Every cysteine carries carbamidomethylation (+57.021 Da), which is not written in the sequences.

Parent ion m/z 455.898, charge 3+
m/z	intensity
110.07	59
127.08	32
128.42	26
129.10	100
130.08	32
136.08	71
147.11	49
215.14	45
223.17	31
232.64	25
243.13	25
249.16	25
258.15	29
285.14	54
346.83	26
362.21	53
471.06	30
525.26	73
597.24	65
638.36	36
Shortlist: {"HFDQSILYSQK": "confident, 99%"}
Protein match: Hydroxymethylglutaryl-CoA synthase (mvaS, A0A0H2ZLW5)
Residues: 271-281
Taxon: Streptococcus pneumoniae
Precursor neutral mass: 1364.672 Da
Order not fixed by the main ion series: H1-F2, D3-I6, S9-Q10
Ion assignments: 129.10 y(1)-18 | 525.26 y(4) | 136.08 imm(Y) | 597.24 b(5)-18 | 110.07 imm(H) | 285.14 b(2) | 362.21 y(3) | 147.11 y(1) | 638.36 y(5) | 130.08 y(1)-17 | 258.15 y(2)-17

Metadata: Species in the dataset: Streptococcus pneumoniae TIGR4 and Streptococcus pneumoniae D39. Cell lysates of Streptococcus pneumoniae strains TIGR4, a TIGR4 prp deletion mutant and D39 were fractionated by size-exclusion chromatography to identify an unknown protease. Protein bands from SDS-PAGE of the collected fractions were excised and identified by LC-MS/MS. The sample: strain: TIGR4; genotype: wild type; material: cell lysate; extract: size-exclusion fractions 4-5, >10 kDa, SDS-PAGE band. Cleaved with trypsin. Acquisition instrument: Q Exactive HF.